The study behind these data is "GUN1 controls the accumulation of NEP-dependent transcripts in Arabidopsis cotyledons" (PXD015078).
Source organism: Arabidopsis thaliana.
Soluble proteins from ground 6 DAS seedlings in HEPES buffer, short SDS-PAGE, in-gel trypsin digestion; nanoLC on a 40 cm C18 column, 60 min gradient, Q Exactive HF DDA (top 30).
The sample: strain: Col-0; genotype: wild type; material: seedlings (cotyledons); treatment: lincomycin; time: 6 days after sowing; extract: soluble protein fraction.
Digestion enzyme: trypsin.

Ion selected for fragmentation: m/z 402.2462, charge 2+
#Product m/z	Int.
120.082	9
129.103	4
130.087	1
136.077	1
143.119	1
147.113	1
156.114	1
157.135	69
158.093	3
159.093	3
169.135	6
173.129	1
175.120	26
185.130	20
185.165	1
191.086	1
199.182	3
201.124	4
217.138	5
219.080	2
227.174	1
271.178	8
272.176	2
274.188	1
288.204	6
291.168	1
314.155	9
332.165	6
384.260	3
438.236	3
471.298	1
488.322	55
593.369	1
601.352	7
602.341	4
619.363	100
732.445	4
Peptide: ALMSLLR
Confidence in the match: 0.98
Mods: none
Molecular formula: C35H66N10O9S
Error: +5.4 ppm
Explained intensity: 88%
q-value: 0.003
Ions assigned: 175.12 y_1, 288.20 y_2, 488.32 y_4, 619.36 y_5, 732.45 y_6, 185.13 b_2, 158.09 y_1-NH3, 271.18 y_2-NH3, 384.26 y_3-NH3, 471.30 y_4-NH3, 601.35 y_5-H2O, 602.34 y_5-NH3, 157.14 a_2, 173.13 SL-CO internal, 191.09 MS-CO internal, 201.12 SL internal, 219.08 MS internal, 314.16 LMS-H2O internal, 332.17 LMS internal